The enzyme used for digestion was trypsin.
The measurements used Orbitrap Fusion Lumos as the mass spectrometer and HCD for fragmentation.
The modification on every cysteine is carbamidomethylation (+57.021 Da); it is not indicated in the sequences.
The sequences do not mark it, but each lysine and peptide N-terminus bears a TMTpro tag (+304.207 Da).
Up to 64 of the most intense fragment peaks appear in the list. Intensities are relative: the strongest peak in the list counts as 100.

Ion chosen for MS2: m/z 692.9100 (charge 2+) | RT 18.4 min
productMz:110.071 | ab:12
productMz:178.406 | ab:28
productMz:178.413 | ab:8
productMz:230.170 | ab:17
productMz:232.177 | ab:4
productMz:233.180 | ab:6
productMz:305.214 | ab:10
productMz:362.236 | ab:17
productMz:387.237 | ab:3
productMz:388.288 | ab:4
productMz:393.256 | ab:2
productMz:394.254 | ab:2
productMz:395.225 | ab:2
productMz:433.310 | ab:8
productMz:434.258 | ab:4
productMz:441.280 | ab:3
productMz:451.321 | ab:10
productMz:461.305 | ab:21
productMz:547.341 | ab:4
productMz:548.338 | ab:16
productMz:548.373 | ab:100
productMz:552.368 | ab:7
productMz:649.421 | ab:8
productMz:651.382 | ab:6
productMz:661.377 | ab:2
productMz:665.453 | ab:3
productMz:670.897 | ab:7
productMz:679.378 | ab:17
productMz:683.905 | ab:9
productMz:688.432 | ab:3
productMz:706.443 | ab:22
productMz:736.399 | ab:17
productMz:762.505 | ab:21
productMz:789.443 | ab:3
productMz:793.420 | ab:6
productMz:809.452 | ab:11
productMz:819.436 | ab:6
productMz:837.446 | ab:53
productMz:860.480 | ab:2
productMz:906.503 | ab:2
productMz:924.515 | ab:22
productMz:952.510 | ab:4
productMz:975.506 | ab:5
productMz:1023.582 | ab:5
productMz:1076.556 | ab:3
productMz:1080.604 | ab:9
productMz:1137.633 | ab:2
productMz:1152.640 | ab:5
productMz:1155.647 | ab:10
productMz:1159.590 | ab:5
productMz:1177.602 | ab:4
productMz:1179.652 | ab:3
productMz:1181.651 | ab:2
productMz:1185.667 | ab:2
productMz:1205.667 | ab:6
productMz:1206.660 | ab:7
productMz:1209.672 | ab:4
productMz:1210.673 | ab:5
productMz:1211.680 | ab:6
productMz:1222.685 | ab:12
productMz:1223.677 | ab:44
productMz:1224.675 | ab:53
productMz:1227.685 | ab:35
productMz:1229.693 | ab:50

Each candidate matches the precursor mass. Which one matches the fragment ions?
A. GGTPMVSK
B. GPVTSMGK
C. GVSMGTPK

GVSMGTPK, labeled C.

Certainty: 0.99
Fragment ions: 451.321 = y1, 548.373 = y2, 649.421 = y3, 706.443 = y4, 924.515 = y6, 1023.582 = y7, 362.236 = b1, 461.305 = b2, 548.338 = b3, 679.378 = b4, 736.399 = b5, 837.446 = b6, 688.432 = y4-H2O, 906.503 = y6-H2O, 819.436 = b6-H2O, 433.310 = a2, 651.382 = a4, 809.452 = a6, 683.905 = prec-H2O(2+), 305.214 = tag ion